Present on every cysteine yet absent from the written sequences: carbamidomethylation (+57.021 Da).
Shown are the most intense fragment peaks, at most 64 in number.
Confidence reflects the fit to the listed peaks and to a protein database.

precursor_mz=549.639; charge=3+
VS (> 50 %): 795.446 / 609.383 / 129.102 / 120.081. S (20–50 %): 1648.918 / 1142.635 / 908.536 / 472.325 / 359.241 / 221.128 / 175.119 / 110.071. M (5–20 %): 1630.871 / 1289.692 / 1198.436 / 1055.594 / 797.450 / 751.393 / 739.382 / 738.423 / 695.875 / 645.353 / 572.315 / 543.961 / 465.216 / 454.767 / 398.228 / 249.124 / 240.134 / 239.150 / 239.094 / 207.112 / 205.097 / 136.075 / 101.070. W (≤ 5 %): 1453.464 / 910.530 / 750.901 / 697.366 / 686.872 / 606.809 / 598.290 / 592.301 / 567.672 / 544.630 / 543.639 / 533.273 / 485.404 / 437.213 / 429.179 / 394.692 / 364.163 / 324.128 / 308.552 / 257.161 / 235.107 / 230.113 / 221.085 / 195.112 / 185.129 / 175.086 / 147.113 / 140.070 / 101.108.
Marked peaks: 101.070 [immonium Q] | 101.108 [a1+] | 110.071 [immonium H] | 120.081 [b2-H2O++] | 175.119 [y1+] | 185.129 [int(IA)] | 207.112 [int(FS-CO)] | 221.128 [int(TF-CO)] | 230.113 [int(QT)] | 235.107 [int(FS)] | 239.150 [b2-H2O+] | 240.134 [b2-NH3+] | 249.124 [int(TF)] | 257.161 [b2+] | 324.128 [int(GEH)] | 359.241 [y3+] | 398.228 [y7++] | 437.213 [int(LGEH)] | 454.767 [y8++] | 472.325 [y4+] | 543.639 [precursor-H2O+++] | 543.961 [precursor-NH3+++] | 592.301 [b5+] | 609.383 [y5+] | 645.353 [y11++] | 686.872 [y12-H2O++] | 695.875 [y12++] | 738.423 [y6+] | 739.382 [b6+] | 750.901 [y13-H2O++] | 751.393 [y13-NH3++] | 795.446 [y7+] | 908.536 [y8+] | 1055.594 [y9+] | 1142.635 [y10+] | 1289.692 [y11+]
Interpretation: KQTFSFLGEHIALR
Estimated probability: 99%
Elemental formula: C76H119N21O20
Calculated monoisotopic mass: 1645.8940 Da
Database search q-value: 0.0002
Source protein: Male fertility factor kl5 (kl-5, Q5LJN5)
Protein positions: 2021-2034
Taxon: Drosophila melanogaster

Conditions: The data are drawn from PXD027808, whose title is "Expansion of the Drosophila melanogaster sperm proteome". Derived from Drosophila melanogaster. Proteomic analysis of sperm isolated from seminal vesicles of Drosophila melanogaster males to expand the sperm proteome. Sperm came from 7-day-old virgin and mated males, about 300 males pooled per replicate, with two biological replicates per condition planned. Protein digestion was performed with trypsin. Instrument = Q Exactive.